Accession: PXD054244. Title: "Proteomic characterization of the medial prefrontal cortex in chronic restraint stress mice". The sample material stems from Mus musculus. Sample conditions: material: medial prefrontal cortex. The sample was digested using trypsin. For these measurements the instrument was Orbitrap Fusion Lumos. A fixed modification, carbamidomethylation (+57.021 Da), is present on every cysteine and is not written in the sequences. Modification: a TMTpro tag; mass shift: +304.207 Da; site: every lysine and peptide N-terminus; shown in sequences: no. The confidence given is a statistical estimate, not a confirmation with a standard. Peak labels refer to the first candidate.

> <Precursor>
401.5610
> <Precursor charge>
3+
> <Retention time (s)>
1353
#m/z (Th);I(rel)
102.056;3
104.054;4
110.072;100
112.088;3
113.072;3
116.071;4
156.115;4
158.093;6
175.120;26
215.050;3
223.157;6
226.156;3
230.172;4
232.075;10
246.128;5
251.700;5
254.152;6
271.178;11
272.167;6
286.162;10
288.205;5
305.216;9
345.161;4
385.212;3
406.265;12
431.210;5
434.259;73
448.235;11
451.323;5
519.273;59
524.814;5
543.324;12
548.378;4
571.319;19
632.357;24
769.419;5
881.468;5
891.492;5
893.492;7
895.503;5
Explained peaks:
- 175.120: y1 +R
- 288.205: y2 +L
- 448.235: y3 +C
- 519.273: y4 +A
- 632.357: y5 +I
- 769.419: y6 +H
- 385.212: y6^2
- 434.259: b1 +E
- 571.319: b2 +H
- 286.162: b2^2
- 158.093: y1-NH3
- 271.178: y2-NH3
- 431.210: y3-NH3
- 406.265: a1
- 543.324: a2
- 232.075: int(AC)
- 345.161: int(IAC)
- 102.056: imm E
- 110.072: imm H
- 112.088: imm R-NH3
- 305.216: intact tag
Top hit: EHIACLR
Confidence: 0.99
Competing matches: none found
Elemental formula: C45[13C]7H88N14[15N]2O14S
Calculated monoisotopic mass: 1201.6562 Da
Error: +4.1 ppm
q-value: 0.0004
Source protein: Leucine-rich repeat flightless-interacting protein 2 (Lrrfip2, A0A668KLE1)
Location: 496-502
Species: Mus musculus
Order not shown by the fragments: none